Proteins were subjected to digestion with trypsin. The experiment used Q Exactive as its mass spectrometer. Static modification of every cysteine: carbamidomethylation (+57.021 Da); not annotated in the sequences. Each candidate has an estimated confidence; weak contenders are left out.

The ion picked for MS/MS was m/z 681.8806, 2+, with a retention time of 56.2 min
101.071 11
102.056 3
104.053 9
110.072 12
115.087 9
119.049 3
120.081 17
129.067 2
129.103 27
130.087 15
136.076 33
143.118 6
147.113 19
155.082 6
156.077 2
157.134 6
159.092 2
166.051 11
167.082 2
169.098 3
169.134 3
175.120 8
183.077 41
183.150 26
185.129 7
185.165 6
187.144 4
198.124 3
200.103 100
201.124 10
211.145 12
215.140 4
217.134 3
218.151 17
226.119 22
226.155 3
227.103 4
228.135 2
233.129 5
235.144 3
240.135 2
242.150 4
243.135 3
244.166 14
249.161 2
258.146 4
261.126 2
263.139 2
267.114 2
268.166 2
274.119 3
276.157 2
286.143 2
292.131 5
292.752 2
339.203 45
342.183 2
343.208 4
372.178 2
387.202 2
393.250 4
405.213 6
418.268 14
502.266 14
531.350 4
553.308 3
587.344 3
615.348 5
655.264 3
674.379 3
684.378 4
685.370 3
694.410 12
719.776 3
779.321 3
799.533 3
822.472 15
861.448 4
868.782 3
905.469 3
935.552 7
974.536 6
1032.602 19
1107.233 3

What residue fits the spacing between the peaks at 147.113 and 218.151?
Here the gap is 71.038, a match for alanine (A) with its residue mass of 71.037.

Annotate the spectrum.
y1+ at 147.113, y2+ at 218.151, y4+ at 418.268, y5+ at 531.350, y6+ at 694.410, y7+ at 822.472, y8+ at 935.552, y9+ at 1032.602, b2+ at 200.103, y1-H2O+ at 129.103, y1-NH3+ at 130.087, y2-NH3+ at 201.124, y6-NH3++ at 339.203, b2-NH3+ at 183.077, int(IA-CO) at 157.134, int(PI-CO) at 183.150, int(IA) at 185.129, int(PI) at 211.145, int(IQ) at 242.150, int(QY) at 292.131, int(MPI) at 342.183, int(IQY) at 405.213, int(PIQY) at 502.266, int(PIQYL) at 615.348, imm. Q at 101.071, imm. M at 104.053, imm. Y at 136.076

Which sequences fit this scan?
AQMPIQYLSIAK
Match confidence: 99%
Runners-up: none

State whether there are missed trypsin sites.
There are none.